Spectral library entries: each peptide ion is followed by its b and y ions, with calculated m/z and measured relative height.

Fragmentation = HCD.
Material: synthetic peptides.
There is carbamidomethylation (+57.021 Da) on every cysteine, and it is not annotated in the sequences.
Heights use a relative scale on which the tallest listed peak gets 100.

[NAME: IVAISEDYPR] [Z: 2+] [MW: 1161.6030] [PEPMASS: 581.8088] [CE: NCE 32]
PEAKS
175.119;2 y1+,
213.160;44 b2+,
272.172;6 y2+,
284.197;29 b3+,
383.672;1 y6++,
397.281;1 b4+,
435.235;22 y3+,
440.214;1 y7++,
484.313;1 b5+,
525.267;1 y9++,
550.262;7 y4+,
679.305;9 y5+,
766.337;56 y6+,
879.421;25 y7+,
950.458;100 y8+,
1049.526;9 y9+

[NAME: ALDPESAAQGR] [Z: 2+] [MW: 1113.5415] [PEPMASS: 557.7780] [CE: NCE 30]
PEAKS
175.119;6 y1+,
185.128;24 b2+,
232.140;4 y2+,
300.155;21 b3+,
360.199;5 y3+,
397.208;1 b4+,
408.204;100 y8++,
431.236;11 y4+,
465.717;25 y9++,
502.273;10 y5+,
522.259;1 y10++,
589.305;28 y6+,
718.348;11 y7+,
755.357;2 b8+,
815.401;53 y8+,
930.428;21 y9+

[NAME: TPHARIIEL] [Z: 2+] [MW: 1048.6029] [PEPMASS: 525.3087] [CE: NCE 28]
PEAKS
132.102;4 y1+,
199.108;5 b2+,
261.145;1 y2+,
282.156;1 b5++,
336.167;2 b3+,
338.698;1 b6++,
395.240;3 b7++,
407.204;1 b4+,
426.259;100 y7++,
459.761;9 b8++,
474.785;14 y8++,
563.305;1 b5+,
643.414;3 y5+,
676.389;2 b6+,
714.451;11 y6+,
789.473;4 b7+,
851.510;14 y7+,
918.516;3 b8+,
948.562;1 y8+

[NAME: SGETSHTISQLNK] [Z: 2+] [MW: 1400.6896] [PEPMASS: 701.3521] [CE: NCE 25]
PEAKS
145.061;8 b2+,
147.113;42 y1+,
261.156;97 y2+,
274.103;18 b3+,
374.240;41 y3+,
375.151;16 b4+,
462.183;17 b5+,
470.764;22 y8++,
502.298;20 y4+,
514.280;27 y9++,
514.736;9 b10++,
564.804;100 y10++,
589.330;97 y5+,
599.242;57 b6+,
628.299;11 b12++,
629.325;35 y11++,
657.836;21 y12++,
700.290;61 b7+,
803.462;93 y7+,
813.374;65 b8+,
900.406;25 b9+,
940.521;68 y8+,
1027.553;39 y9+,
1028.464;46 b10+,
1128.601;14 y10+,
1141.548;80 b11+,
1255.591;37 b12+

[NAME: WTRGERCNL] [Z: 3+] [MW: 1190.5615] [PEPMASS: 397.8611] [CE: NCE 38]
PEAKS
132.102;32 y1+,
393.704;26 b6++,
406.175;8 y3+,
452.725;11 y7++,
473.719;10 b7++,
503.248;100 y8++,
530.741;43 b8++,
562.277;15 y4+,
630.299;11 b5+,
691.319;7 y5+,
748.341;60 y6+

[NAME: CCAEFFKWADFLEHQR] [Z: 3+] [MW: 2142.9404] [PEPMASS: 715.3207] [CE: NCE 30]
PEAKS
175.119;50 y1+,
303.178;16 y2+,
321.069;52 b2+,
392.106;44 b3+,
440.236;43 y3+,
569.279;47 y4+,
665.339;21 y10++,
682.363;45 y5+,
812.407;75 y12++,
829.432;59 y6+,
876.928;44 y13++,
912.447;57 y14++,
944.458;75 y7+,
992.462;21 y15++,
1015.496;100 y8+,
1201.575;60 y9+

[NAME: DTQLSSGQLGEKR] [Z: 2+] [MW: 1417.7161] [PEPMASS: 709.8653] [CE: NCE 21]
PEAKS
303.214;39 y2+,
345.140;36 b3+,
458.225;22 b4+,
489.278;22 y4+,
537.799;23 y10++,
601.828;38 y11++,
652.352;100 y12++,
787.442;16 y7+,
874.474;34 y8+,
930.453;16 b9+,
961.506;59 y9+,
1074.590;32 y10+,
1116.517;21 b11+

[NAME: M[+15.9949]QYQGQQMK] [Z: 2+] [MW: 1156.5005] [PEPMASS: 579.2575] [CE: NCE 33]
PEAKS
147.113;66 y1+,
276.101;67 b2+,
439.165;50 b3+,
591.292;82 y5+,
719.350;38 y6+,
882.414;100 y7+

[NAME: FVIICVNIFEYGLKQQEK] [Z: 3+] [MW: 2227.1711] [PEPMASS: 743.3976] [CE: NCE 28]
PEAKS
147.113;3 y1+,
247.144;71 b2+,
276.155;3 y2+,
360.228;27 b3+,
404.214;3 y3+,
473.312;3 b4+,
497.272;2 y8++,
532.273;6 y4+,
561.793;1 y9++,
633.343;1 b5+,
635.327;6 y10++,
660.367;6 y5+,
691.869;3 y11++,
748.891;19 y12++,
773.452;2 y6+,
798.425;24 y13++,
830.473;10 y7+,
846.454;1 b7+,
878.440;100 y14++,
934.982;80 y15++,
959.538;1 b8+,
991.524;74 y16++,
993.536;12 y8+,
1041.059;3 y17++,
1041.540;5 b17++,
1122.579;8 y9+,
1269.647;19 y10+,
1382.731;4 y11+,
1496.774;7 y12+,
1595.843;2 y13+,
1755.873;1 y14+

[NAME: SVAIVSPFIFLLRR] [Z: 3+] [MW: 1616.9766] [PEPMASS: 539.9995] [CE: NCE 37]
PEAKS
175.119;43 y1+,
187.108;66 b2+,
258.145;32 b3+,
371.229;8 b4+,
531.335;53 y8++,
574.851;57 y9++,
624.385;75 y10++,
680.927;30 y11++,
704.457;11 y5+,
716.445;100 y12++,
1061.662;7 y8+

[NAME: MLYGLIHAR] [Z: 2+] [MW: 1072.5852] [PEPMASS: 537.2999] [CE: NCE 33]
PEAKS
175.119;9 y1+,
245.132;23 b2+,
246.156;5 y2+,
248.653;1 y4++,
305.195;3 y5++,
333.706;6 y6++,
383.215;15 y3+,
408.195;2 b3+,
415.238;22 y7++,
465.217;3 b4+,
471.780;5 y8++,
496.299;21 y4+,
578.301;1 b5+,
609.383;10 y5+,
666.405;56 y6+,
828.444;1 b7+,
829.468;100 y7+,
942.552;14 y8+

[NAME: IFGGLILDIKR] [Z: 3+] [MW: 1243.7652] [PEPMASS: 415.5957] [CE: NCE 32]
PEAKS
175.119;25 y1+,
208.653;3 y3++,
261.160;5 b2+,
266.166;2 y4++,
303.214;9 y2+,
318.181;1 b3+,
322.708;7 y5++,
375.203;12 b4+,
379.250;11 y6++,
416.298;35 y3+,
435.792;2 y7++,
464.303;4 y8++,
488.287;4 b5+,
492.814;9 y9++,
531.325;49 y4+,
566.348;3 y10++,
601.371;1 b6+,
644.409;100 y5+,
757.493;45 y6+,
870.577;3 y7+,
927.599;6 y8+,
984.620;11 y9+

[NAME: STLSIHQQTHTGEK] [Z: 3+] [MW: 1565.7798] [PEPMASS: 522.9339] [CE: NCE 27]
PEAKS
147.113;2 y1+,
189.087;15 b2+,
286.145;1 y5++,
302.171;1 b3+,
333.177;2 y3+,
389.203;1 b4+,
434.225;3 y4+,
464.728;1 y8++,
533.257;20 y9++,
571.283;2 y5+,
589.799;11 y10++,
617.812;1 b11++,
633.315;49 y11++,
639.346;1 b6+,
672.331;3 y6+,
689.857;100 y12++,
710.844;3 b13++,
740.381;9 y13++,
800.390;2 y7+,
928.448;4 y8+,
1065.507;2 y9+